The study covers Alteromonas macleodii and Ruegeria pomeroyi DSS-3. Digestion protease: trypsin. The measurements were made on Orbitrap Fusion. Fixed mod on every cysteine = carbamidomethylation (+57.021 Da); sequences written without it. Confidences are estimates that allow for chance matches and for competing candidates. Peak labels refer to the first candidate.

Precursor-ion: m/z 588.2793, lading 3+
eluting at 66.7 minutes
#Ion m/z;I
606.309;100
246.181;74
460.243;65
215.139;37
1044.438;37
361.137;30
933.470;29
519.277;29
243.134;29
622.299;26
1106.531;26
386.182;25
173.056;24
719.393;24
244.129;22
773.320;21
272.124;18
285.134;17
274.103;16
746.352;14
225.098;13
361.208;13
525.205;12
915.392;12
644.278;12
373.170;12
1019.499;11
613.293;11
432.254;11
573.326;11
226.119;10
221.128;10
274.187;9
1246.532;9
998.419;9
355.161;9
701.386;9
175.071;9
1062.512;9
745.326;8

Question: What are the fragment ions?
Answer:
mz,ion
246.181,y2
361.208,y3
519.277,y5
606.309,y6
719.393,y7
1019.499,y10
1106.531,y11
622.299,y12(2+)
746.352,y14(2+)
173.056,b2
272.124,b3
373.170,b4
915.392,b9
1044.438,b10
701.386,y7-18
613.293,y12-18(2+)
355.161,b4-18
244.129,a3
175.071,SS internal
215.139,EL-28 internal
225.098,HS internal
243.134,EL internal
274.103,SAD internal
285.134,FH internal
361.137,SSAD internal
386.182,TFH internal

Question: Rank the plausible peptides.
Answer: DGVTFHSGNELSSADVK
Confidence in the match: high
Close rivals: none in contention